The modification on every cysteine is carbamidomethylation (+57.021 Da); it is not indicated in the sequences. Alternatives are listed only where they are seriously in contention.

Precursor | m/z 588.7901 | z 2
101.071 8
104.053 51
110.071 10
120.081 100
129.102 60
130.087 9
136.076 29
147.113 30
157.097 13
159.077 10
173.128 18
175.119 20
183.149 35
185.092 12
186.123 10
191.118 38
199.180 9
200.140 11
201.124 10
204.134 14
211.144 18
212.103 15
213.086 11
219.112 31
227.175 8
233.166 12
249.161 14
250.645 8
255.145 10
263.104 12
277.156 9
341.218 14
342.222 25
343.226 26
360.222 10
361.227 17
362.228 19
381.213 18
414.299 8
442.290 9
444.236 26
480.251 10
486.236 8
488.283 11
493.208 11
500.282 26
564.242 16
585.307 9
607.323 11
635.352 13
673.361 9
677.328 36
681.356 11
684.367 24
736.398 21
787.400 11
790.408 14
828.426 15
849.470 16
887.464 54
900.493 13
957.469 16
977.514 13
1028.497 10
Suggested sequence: TGMPILACADK
ID confidence: very high
Modifications: only the fixed ones | Molecular formula: C49H85N13O16S2 | Error: -1.9 ppm | Explained intensity: 29% | Precursor neutral mass: 1175.566 Da | Specificity: one end was not made by the enzyme | Order not fixed by the main ion series: T1-G2, C8-D10
What each peak is: {"104.053": "imm. M", "129.102": "y1-H2O", "130.087": "y1-NH3", "147.113": "y1", "159.077": "b2", "444.236": "y8++", "493.208": "y4", "564.242": "y5", "677.328": "y6", "684.367": "b7", "790.408": "y7", "887.464": "y8"}

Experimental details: Proteins were subjected to digestion with trypsin. Precursors were fragmented using HCD.